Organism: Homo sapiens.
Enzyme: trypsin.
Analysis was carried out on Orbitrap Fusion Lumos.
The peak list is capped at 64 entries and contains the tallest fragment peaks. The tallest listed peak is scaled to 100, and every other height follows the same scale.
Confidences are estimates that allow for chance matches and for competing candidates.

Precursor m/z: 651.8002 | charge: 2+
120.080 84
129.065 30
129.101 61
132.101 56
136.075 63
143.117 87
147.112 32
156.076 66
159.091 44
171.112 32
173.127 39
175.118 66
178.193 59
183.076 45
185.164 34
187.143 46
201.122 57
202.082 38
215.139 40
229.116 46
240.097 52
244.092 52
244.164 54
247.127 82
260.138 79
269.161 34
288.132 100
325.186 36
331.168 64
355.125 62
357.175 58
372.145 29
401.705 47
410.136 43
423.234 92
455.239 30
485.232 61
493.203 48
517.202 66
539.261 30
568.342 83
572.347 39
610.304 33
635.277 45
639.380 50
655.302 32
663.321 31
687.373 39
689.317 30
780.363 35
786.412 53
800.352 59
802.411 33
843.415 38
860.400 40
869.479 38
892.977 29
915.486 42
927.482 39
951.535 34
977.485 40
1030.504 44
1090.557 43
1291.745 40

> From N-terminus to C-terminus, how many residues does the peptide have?
Residue count: 11.

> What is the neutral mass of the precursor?
Neutral mass = 2 × (m/z − 1.00728) = 1301.586 Da.

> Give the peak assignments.
- 132.101: y1 +I
- 247.127: y2 +D
- 288.132: b2 +TW
- 517.202: b4 +ND
- 800.352: b7 +PSV
- 229.116: y2-H2O
- 357.175: y3-H2O
- 485.232: y4-H2O
- 260.138: a2
- 655.302: int(PSVQQD)
- 159.091: imm. W

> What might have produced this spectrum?
TWNDPSVQQDI (confidence 0.99)

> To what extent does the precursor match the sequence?
Expected m/z 651.8017; deviation -2.3 ppm.

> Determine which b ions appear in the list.
b2, b4 and b7.